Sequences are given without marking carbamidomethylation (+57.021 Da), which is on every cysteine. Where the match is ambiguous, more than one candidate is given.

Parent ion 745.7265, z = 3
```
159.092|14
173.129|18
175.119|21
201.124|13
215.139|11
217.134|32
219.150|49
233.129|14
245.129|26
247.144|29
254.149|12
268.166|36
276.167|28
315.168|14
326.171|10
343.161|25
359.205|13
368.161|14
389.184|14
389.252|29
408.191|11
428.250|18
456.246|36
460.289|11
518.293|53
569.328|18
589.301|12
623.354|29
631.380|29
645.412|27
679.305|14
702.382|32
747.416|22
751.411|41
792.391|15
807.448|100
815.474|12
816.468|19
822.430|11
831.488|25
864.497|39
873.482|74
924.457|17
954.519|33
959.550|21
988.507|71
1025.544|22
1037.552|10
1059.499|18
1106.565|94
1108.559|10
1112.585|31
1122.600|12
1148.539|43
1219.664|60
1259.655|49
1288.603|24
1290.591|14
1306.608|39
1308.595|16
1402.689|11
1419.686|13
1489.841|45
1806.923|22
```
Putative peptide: LAPFYAEALFSAFPTHISPR
Conf.: confident, 99%
Modifications: none
Elemental formula: C108H155N25O27
Theoretical neutral mass: 2234.1524 Da
Precursor error: +2.3 ppm
Source protein: Peroxin 8 (SMACR_00126, A0A8S8ZTS5)
Protein's organism: Sordaria macrospora
Neutral mass: 2234.158 Da
Peak annotations:
mz,ion
175.119,y1
359.205,y3
792.391,b7
807.448,y7
822.430,y15²⁺
954.519,y8
1025.544,y9
1112.585,y10
1259.655,y11
1806.923,y16

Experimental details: The biological material was derived from Sordaria macrospora. Recorded for this sample: material: mycelium; medium: biomalt maize medium (BMM), liquid; time: 3 days growth; extract: anti-TagRFP-T pulldown, in-gel tryptic digest. Enzymatic digestion was performed using trypsin. Measurements were performed with Q Exactive HF as the instrument. Note that fragments of known charge are reported as if singly charged.